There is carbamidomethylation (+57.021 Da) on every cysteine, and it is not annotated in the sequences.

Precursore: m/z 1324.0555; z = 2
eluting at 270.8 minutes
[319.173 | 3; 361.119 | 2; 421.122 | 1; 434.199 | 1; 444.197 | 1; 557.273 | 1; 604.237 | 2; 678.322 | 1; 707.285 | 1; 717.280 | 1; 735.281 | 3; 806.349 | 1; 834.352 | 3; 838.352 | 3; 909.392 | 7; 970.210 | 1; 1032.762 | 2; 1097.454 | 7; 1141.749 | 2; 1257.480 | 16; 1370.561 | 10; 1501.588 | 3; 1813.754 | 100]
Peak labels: 319.173 is y3; 361.119 is int CEA; 421.122 is int MCE; 434.199 is y4; 557.273 is int PTNMI; 678.322 is y6; 707.285 is a7; 717.280 is b7-18; 735.281 is b7; 806.349 is a8; 834.352 is b8; 838.352 is y7; 909.392 is y8; 1097.454 is y10; 1257.480 is y11; 1370.561 is y12; 1501.588 is y13; 1813.754 is y16
Interpretation: VMCEASGVPTNMICGMACMLDSGR - fairly confident
Modified residues: only the fixed ones | Formula: C103H175N31O36S7 | Calculated monoisotopic mass: 2646.0861 Da | Precursor error: +3.9 ppm | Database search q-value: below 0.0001 | Protein: L-lactate dehydrogenase (BN1205_023290, A0A0F7UY31) | Protein positions: 141-164 | Organism: Toxoplasma gondii | Neutral mass: 2646.096 Da

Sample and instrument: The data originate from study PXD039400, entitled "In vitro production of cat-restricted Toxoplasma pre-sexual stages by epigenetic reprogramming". Species in the dataset: Homo sapiens and Toxoplasma gondii RH. Conditions of this sample: strain: RH AP2XII-1 mAID / AP2XI-2 mAID; material: infected human foreskin fibroblast cells; genotype: AP2XII-1 and AP2XI-2 conditional double knockdown (auxin-inducible degron); treatment: indole-3-acetic acid (AP2 depletion); time: 48 h; medium: DMEM with 10% fetal bovine serum. Cleaved with trypsin. The instrument was Q Exactive HF.